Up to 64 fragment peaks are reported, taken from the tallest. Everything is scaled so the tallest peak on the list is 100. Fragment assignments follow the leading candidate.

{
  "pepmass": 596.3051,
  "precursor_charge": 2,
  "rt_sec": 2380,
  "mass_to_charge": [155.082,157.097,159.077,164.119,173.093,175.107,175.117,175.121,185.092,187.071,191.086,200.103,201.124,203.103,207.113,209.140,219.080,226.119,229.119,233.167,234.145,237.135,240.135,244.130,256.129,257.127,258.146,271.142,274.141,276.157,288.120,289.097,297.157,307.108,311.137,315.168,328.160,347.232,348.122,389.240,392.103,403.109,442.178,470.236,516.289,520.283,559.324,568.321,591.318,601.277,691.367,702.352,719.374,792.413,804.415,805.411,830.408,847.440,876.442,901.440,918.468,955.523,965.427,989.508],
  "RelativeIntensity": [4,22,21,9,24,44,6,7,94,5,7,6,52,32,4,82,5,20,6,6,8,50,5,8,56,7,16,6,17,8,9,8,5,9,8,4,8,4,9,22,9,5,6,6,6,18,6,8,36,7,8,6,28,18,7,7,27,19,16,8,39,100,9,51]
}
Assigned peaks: 276.16: y2, 389.24: y3, 520.28: y4, 591.32: y5, 719.37: y6, 847.44: y7, 918.47: y8, 989.51: y9, 203.10: b2, 274.14: b3, 258.15: y2-H2O, 702.35: y6-NH3, 830.41: y7-NH3, 901.44: y8-NH3, 185.09: b2-H2O, 256.13: b3-H2O, 175.11: a2, 155.08: internal TA-H2O, 173.09: internal TA, 200.10: internal AQ, 226.12: internal TAA-H2O, 244.13: internal TAA, 257.13: internal QQ, 271.14: internal AAQ, 328.16: internal AQQ
Candidates, best first:
1. TTAAQQAMLEK, probability 99%
Modifications: none
Formula: C49H86N14O18S
Precursor error: -0.7 ppm
Bond coverage: 8 of 10
Measured neutral mass: 1190.596 Da
Residues whose order the peaks leave open: E10-K11

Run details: Enzyme: trypsin. Acquisition instrument: Q Exactive.